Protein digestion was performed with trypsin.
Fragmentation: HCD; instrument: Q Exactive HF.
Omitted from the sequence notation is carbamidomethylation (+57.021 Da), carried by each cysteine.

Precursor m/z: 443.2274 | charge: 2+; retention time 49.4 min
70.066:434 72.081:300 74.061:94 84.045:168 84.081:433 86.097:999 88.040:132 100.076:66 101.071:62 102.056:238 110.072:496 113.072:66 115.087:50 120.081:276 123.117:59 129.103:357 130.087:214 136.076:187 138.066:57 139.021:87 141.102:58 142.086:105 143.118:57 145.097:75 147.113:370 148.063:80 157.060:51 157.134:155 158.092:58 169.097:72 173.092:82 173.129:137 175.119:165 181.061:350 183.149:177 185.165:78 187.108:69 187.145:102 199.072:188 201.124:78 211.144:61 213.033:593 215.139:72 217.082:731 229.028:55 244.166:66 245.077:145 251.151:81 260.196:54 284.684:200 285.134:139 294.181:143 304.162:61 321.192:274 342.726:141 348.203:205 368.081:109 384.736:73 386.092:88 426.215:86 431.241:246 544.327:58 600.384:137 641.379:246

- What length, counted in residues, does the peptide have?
  The peptide is 7 residues long.

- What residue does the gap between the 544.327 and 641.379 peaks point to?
  Gap of 97.052 observed, consistent with residue mass 97.053 for proline (P).

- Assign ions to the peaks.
  y1 +K at 147.113; y2 +F at 294.181; y3 +H at 431.241; y4 +L at 544.327; y5 +P at 641.379; y5^2+ at 321.192; b2 +DE at 245.077; y1-H2O at 129.103; y1-NH3 at 130.087; a1 at 88.040; a2 at 217.082; PL-CO internal at 183.149; PL internal at 211.144; LH internal at 251.151; HF internal at 285.134; PLH internal at 348.203; Imm-P at 70.066; Imm-E-H2O at 84.045; Imm-K-NH3 at 84.081; Imm-L/I at 86.097; Imm-E at 102.056; Imm-H at 110.072; Imm-F at 120.081

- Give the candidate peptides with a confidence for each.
  DEPLHFK (0.98)

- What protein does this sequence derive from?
  Ceramide kinase 1 (cerk-1, Q9TZI1, Caenorhabditis elegans), residues 509 to 515.

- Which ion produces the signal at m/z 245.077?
  It is b2 at m/z 245.077: the first 2 residues (DE), charge 1+.

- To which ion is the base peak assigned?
  m/z 86.097 is Imm-L/I: the immonium ion of leucine or isoleucine.

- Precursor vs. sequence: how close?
  By calculation the m/z is 443.2269, which means an error of +1.2 ppm.